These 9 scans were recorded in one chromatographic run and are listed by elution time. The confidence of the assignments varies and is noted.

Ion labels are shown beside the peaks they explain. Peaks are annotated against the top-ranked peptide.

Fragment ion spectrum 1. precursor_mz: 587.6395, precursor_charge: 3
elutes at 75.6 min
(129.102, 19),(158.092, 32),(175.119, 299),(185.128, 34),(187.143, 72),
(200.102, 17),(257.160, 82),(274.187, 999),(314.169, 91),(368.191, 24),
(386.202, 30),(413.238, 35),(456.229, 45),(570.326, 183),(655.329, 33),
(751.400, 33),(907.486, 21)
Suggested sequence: none found

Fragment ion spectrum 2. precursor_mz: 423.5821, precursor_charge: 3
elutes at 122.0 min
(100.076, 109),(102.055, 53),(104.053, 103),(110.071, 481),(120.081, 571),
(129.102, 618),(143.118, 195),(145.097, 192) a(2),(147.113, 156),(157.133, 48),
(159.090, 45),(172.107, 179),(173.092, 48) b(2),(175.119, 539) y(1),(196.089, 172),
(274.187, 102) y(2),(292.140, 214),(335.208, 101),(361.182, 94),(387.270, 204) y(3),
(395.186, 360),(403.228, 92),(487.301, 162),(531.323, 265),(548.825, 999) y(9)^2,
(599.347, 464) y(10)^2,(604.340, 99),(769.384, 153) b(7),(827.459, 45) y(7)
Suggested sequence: ATLRPDDLLVR
Confidence: 99%
Other contenders: none
Mods: none
Elemental formula: C55H97N17O17
Protein: GAF domain/GGDEF domain protein (PP_2505, Q88JY8)
Order not fixed by the main ion series: L3-R4, P5-D7

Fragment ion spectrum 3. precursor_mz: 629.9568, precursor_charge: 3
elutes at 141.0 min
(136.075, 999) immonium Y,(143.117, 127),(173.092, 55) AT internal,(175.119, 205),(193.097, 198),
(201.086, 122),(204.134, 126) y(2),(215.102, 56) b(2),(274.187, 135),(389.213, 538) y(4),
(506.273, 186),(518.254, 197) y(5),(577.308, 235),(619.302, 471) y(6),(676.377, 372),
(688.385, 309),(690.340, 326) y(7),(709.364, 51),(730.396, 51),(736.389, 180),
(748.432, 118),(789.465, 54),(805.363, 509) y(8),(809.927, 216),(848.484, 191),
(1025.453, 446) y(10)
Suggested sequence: VDSATEFLGYDATEGQGK
Confidence: 90%
Other contenders: none
Mods: none
Elemental formula: C81H122N20O32
Protein: Alanine--tRNA ligase (alaS, Q88EI8)
Order not fixed by the main ion series: V1-D2, S3-L8, G9-Y10, G15-Q16, G17-K18

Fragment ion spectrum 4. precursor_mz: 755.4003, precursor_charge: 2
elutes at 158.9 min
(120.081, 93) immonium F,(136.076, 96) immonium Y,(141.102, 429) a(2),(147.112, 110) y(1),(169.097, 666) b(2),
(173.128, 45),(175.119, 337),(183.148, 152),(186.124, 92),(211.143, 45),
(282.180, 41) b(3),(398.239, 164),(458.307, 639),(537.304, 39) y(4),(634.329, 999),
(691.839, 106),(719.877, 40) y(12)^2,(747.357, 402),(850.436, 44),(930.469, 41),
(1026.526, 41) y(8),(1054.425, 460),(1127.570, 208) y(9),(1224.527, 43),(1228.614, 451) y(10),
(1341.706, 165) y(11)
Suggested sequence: APLTTENFVQYVK
Confidence: 99%
Other contenders: none
Mods: none
Elemental formula: C70H108N16O21
Protein: Peptidyl-prolyl cis-trans isomerase (ppiB, Q88IU6)
Order not fixed by the main ion series: E6-V9, Q10-V12

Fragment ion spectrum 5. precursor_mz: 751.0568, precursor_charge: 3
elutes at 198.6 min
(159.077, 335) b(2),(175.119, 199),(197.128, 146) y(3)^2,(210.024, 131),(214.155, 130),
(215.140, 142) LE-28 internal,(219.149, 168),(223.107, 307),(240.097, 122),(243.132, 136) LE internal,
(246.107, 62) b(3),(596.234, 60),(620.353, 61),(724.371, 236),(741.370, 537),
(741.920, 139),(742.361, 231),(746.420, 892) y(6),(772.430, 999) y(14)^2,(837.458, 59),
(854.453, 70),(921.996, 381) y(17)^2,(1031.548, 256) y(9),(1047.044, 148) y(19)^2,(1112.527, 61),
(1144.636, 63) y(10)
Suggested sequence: SASYGLEAAEKLGLDPQQVFK
Confidence: 90%
Other contenders: none
Mods: none
Elemental formula: C101H159N25O33
Protein: Cys-tRNA(Pro)/Cys-tRNA(Cys) deacylase (ybaK, Q88NX6)
Order not fixed by the main ion series: S1-A2, G5-E7, A8-K11, G13-D15, P16-Q18, V19-K21

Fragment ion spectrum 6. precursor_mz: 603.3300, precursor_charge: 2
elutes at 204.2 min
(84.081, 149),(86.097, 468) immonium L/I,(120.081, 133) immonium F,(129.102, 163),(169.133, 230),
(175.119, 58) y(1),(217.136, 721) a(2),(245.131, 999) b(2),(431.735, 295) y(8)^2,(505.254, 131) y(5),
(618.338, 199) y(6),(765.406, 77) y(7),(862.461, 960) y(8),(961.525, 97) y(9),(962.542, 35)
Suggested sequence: LMVPFLAAGMR
Confidence: 99%
Other contenders: none
Mods: none
Elemental formula: C55H92N14O12S2
Protein: Transcriptional regulator, TetR family (PP_2144, Q88KZ5)
Order not fixed by the main ion series: L1-M2, A7-M10

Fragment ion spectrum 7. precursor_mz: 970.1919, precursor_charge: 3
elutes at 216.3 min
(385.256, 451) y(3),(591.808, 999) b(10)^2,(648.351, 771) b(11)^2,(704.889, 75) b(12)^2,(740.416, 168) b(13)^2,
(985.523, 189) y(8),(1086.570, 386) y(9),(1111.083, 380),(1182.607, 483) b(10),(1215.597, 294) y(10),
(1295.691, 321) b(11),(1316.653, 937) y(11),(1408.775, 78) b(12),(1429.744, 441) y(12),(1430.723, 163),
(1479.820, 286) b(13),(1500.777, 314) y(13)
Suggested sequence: IADRIEQNLELLAITETWDNGKPIR
Confidence: 45%
Other contenders: IADRIEQNLEILAITETWDNGKPIR - 45%
The I/L forms fit the peaks equally well.

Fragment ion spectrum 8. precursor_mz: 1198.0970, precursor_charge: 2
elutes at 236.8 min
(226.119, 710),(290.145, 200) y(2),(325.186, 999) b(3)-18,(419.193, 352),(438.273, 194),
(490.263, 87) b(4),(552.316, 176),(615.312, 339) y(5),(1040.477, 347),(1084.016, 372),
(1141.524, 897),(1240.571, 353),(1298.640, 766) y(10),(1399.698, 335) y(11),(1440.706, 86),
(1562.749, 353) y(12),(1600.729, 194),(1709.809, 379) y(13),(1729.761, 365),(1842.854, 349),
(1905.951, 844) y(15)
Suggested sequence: VKDFPVFYTPYIYFPIDDR
Confidence: 90%
Other contenders: none
Mods: none
Elemental formula: C119H163N23O30
Protein: LPS-assembly protein LptD (lptD, A5VXJ8)
Order not fixed by the main ion series: V1-F4, P5-V6, P10-F14, P15-D17, D18-R19
Likely interfering peptide: NLPQVLEC[Carbamidomethyl]SLVTGMDADYQLK, 2+, precursor 1197.59. Ions: 552.316 is b(5); 1040.477 is y(9); 1141.524 is y(10); 1440.706 is y(13); 1600.729 is y(14); 1842.854 is y(16)

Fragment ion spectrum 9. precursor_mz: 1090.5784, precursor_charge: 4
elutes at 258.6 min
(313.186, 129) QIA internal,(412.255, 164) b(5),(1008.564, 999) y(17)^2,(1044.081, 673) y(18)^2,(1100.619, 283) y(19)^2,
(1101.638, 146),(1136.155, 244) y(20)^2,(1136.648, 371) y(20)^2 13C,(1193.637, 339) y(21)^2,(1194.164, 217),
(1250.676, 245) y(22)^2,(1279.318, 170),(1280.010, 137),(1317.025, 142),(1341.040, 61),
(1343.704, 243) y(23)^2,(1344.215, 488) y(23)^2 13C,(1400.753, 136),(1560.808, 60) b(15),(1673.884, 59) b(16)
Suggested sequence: VVAAAIEQSYDDKGIIWNDALAPFQIALVPLRYETDVVR
Confidence: 60%
Other contenders: none

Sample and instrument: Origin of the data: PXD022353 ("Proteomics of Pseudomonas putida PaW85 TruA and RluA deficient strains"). The origin of the sample is Pseudomonas putida KT2440. Sample conditions: strain: PaW85 (KT2440 isogenic); material: whole cells; genotype: wild type; medium: M9 glucose + casamino acids; time: mid-log phase. The proteins underwent trypsin digestion. Acquisition was done on LTQ Orbitrap XL.